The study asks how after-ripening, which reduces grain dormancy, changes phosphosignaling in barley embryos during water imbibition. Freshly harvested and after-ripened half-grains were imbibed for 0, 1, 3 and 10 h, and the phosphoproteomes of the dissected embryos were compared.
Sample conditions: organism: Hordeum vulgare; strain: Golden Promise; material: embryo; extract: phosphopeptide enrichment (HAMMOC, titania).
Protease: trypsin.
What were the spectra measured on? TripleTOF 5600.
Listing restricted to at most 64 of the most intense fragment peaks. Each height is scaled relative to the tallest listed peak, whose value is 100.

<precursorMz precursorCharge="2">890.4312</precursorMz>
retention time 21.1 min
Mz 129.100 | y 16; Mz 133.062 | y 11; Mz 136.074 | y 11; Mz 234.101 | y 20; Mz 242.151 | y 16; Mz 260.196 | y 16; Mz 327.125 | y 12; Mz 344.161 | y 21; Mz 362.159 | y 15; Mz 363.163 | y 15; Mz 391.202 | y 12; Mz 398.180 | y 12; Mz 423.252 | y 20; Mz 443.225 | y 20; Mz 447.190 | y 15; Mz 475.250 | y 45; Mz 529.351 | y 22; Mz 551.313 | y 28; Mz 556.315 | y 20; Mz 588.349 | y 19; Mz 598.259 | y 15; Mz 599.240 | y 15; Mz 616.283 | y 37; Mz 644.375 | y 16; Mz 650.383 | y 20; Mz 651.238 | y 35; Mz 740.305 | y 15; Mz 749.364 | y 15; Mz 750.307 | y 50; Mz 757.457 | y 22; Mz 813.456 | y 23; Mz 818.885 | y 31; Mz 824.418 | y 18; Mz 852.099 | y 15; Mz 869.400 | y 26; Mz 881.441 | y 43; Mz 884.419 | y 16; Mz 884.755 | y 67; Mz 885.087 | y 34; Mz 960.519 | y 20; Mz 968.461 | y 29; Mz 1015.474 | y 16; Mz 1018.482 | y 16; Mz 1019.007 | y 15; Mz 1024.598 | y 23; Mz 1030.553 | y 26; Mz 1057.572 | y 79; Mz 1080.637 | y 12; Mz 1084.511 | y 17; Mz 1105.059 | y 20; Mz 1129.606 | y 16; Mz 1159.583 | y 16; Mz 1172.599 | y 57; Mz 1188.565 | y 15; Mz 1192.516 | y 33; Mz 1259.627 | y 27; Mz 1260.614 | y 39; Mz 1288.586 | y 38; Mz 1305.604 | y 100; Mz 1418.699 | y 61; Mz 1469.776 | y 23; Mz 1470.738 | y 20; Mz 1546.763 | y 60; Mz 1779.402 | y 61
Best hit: DYADWVSNQLILQTN (confidence 99%)
Calculated mass: 1778.8475 Da
Share of listed intensity explained: 33%
Bonds covered: 7 of 14
Observed mass: 1778.848 Da
Order not shown by the fragments: D1-W5, S7-L10
Ion assignments: 1305.604 b11 | 1418.699 b12 | 1546.763 b13 | 750.307 b6 | 475.250 y4 | 881.441 precursor-H2O 2+ | 1288.586 b11-NH3 | 651.238 b5 | 1192.516 b10 | 1030.553 y9 | 344.161 y3-H2O | 443.225 int SNQL | 1129.606 y10 | 133.062 y1 | 136.074 immonium Y